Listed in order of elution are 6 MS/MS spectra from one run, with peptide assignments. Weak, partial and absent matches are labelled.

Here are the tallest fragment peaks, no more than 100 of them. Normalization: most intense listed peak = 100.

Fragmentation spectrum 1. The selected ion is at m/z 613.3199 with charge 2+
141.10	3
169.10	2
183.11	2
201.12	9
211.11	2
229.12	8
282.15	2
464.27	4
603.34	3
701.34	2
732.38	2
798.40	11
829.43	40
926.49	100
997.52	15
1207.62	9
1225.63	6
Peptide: unassigned
Observed mass: 1224.625 Da

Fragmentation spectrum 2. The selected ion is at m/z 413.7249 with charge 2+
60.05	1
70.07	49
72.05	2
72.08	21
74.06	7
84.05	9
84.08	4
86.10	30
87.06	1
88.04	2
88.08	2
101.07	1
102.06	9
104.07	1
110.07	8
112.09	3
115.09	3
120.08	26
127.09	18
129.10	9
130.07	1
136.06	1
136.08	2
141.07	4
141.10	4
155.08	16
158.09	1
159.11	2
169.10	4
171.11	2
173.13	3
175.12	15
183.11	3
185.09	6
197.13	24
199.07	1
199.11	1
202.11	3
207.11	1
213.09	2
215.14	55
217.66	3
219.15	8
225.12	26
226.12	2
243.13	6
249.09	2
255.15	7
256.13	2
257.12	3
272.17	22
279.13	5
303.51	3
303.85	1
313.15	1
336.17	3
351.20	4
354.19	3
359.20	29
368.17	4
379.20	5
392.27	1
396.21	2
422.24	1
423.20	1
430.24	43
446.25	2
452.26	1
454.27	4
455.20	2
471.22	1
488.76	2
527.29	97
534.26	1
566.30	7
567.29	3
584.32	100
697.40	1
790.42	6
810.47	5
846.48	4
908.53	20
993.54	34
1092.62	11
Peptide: ELGPASPR - confident, 99%
Mods: none
Chemical formula: C35H59N11O12
Matched intensity: 68%
Bond coverage: 7 of 7
Protein match: Sphingosine-1-phosphate phosphatase 1 (SGPP1, Q9BX95)
Residues: 96-103
Observed mass: 825.435 Da
Marked peaks: 584.32 y6; 527.29 y5; 215.14 a2; 70.07 immonium P; 430.24 y4; 86.10 immonium L/I; 359.20 y3; 225.12 b2-H2O; 272.17 y2; 127.09 GP-CO internal; 155.08 GP internal; 175.12 y1; 102.06 a1; 84.05 immonium E-H2O; 566.30 y6-H2O; 255.15 y2-NH3; 243.13 b2; 185.09 SP internal; 379.20 b4-H2O; 169.10 PA internal; 141.10 PA-CO internal; 112.09 immonium R-NH3; 567.29 y6-NH3; 256.13 PAS internal; 226.12 GPA internal; 171.11 LG internal; 697.40 y7; 60.05 immonium S; 313.15 GPAS internal; 207.11 y4-NH3^2; 158.09 y1-NH3

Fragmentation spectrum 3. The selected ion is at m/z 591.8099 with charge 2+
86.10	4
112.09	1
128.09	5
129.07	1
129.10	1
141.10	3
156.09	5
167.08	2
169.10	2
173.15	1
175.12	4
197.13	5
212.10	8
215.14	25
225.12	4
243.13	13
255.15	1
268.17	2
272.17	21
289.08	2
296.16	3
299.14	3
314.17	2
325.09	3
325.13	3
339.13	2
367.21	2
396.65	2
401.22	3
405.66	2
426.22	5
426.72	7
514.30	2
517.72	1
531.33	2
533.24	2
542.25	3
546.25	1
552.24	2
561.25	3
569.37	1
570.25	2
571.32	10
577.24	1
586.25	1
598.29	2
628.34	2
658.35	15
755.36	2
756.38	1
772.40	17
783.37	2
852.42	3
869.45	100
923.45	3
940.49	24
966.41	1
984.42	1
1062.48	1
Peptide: ELQGPSGLEPR - confident, 98%
Mods: none
Chemical formula: C50H83N15O18
Matched intensity: 37%
Bond coverage: 7 of 10
Protein match: Probable G-protein coupled receptor 179 (GPR179, Q6PRD1)
Residues: 2311-2321
Observed mass: 1181.605 Da
Marked peaks: 215.14 a2; 940.49 y9; 272.17 y2; 658.35 y6; 243.13 b2; 571.32 y5; 86.10 immonium L/I; 225.12 b2-H2O; 175.12 y1; 401.22 y3; 299.14 GPSG internal; 514.30 y4; 255.15 y2-NH3; 112.09 immonium R-NH3

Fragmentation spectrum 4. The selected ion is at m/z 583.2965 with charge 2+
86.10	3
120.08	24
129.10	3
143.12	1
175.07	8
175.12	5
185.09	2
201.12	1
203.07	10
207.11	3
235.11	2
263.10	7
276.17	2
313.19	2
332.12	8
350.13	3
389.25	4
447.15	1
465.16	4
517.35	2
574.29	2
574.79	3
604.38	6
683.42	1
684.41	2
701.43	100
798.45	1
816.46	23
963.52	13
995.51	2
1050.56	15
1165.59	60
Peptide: no confident match
Observed mass: 1164.578 Da

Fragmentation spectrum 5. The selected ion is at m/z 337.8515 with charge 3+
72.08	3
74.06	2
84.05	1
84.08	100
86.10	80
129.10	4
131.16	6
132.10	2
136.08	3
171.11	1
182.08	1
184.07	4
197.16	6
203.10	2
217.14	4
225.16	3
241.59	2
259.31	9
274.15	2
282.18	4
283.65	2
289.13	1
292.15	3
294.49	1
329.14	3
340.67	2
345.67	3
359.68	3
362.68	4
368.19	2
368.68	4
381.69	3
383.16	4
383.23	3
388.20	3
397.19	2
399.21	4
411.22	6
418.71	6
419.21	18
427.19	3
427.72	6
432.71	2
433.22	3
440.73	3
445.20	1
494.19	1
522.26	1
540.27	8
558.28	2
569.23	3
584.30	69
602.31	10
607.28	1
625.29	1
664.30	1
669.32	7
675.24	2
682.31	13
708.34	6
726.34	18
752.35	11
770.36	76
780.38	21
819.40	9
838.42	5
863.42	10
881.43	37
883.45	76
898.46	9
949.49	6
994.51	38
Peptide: none found
Observed mass: 1010.533 Da

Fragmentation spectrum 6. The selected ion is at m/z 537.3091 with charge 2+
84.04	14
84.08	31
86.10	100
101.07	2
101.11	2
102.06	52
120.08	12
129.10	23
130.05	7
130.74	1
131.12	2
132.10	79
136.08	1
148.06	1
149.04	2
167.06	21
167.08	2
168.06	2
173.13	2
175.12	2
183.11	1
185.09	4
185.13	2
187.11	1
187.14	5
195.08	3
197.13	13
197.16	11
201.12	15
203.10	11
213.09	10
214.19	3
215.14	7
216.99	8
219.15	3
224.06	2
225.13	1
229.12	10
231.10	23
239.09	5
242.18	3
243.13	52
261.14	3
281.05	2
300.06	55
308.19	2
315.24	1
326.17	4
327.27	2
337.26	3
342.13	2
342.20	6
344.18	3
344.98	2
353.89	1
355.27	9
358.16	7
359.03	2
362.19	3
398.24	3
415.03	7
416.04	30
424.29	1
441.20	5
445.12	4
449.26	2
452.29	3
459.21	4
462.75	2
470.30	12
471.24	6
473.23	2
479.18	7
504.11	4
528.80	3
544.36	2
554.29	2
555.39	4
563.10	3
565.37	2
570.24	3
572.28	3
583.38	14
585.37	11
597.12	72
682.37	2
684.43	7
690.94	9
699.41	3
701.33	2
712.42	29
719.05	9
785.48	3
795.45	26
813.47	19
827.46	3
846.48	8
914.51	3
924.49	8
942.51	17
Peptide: KILDLETEL - probable, 95%
Mods: none
Chemical formula: C48H84N10O17
Matched intensity: 52%
Bond coverage: 7 of 8
Protein match: Protein BCAP (ODF2L, Q9ULJ1)
Residues: 607-615
Observed mass: 1072.604 Da
Marked peaks: 86.10 immonium L/I; 132.10 y1; 102.06 immonium E; 243.13 y2-H2O; 84.08 immonium K-NH3; 712.42 b6; 795.45 b7-H2O; 813.47 b7; 942.51 b8; 84.04 immonium E-H2O; 583.38 b5; 470.30 b4; 355.27 b3; 924.49 b8-H2O; 684.43 a6; 358.16 DLE internal; 342.20 ILD internal; 471.24 LDLE internal; 459.21 DLET internal; 452.29 b4-H2O; 242.18 b2; 261.14 y2; 398.24 b7-H2O^2; 344.18 y3-H2O; 337.26 b3-H2O; 362.19 y3; 214.19 a2; 785.48 a7; 462.75 b8-H2O^2; 701.33 y6-H2O; 327.27 a3; 565.37 b5-H2O; 473.23 y4-H2O; 101.11 a1

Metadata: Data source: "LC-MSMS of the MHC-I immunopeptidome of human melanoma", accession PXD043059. The sample is from Homo sapiens. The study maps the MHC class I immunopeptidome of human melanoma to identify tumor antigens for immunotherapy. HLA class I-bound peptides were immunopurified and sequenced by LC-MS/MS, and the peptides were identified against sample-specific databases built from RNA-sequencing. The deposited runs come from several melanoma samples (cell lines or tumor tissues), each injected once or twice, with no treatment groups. Recorded for this sample: extract: MHC class I immunoprecipitated peptides. The peptides under study were measured in the absence of a protease digestion step. Acquired on orbitrap.